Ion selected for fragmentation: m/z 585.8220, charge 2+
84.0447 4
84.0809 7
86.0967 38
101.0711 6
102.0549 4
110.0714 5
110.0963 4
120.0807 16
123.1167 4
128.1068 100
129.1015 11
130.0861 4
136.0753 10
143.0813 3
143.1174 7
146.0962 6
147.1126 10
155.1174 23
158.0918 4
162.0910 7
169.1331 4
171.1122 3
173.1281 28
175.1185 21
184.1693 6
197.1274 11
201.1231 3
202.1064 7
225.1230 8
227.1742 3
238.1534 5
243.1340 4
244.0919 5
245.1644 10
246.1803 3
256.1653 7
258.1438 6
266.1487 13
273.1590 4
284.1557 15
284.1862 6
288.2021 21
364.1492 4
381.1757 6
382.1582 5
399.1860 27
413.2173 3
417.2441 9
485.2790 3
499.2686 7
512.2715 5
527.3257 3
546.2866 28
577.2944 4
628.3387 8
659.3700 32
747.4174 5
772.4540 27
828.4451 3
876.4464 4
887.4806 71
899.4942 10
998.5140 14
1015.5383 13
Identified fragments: {"175.1185": "y1", "288.2021": "y2", "417.2441": "y3", "546.2866": "y4", "659.3700": "y5", "772.4540": "y6", "887.4806": "y7", "1015.5383": "y8", "399.1860": "b3", "512.2715": "b4", "158.0918": "y1-17", "998.5140": "y8-17", "499.2686": "y8-18^2", "266.1487": "b2-18", "381.1757": "b3-18", "382.1582": "b3-17", "128.1068": "a1", "256.1653": "a2", "225.1230": "int(IE-18)", "227.1742": "int(LI)", "243.1340": "int(IE)", "244.0919": "int(QD)", "84.0447": "immonium E-18", "86.0967": "immonium L/I", "101.0711": "immonium Q", "102.0549": "immonium E"}
Putative peptide: [Acetyl]-LQDLIEEIR (confidence 85%)
Modified residues: acetylation on the N-terminus
Chemical formula: C51H87N13O18
Share of listed intensity explained: 64%
Protein match: AP-1 complex subunit gamma-like 2 (Ap1g2, O88512)
Residues: 8-16
Precursor neutral mass: 1169.629 Da

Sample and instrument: Taxon: Mus musculus. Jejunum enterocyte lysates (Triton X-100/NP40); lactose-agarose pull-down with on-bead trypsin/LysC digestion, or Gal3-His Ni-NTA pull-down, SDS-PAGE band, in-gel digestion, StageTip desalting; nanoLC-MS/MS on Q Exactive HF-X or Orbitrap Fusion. Sample details: strain: C57BL/6; material: jejunum enterocytes. The peptides result from digestion with trypsin. Ions fragmented via HCD.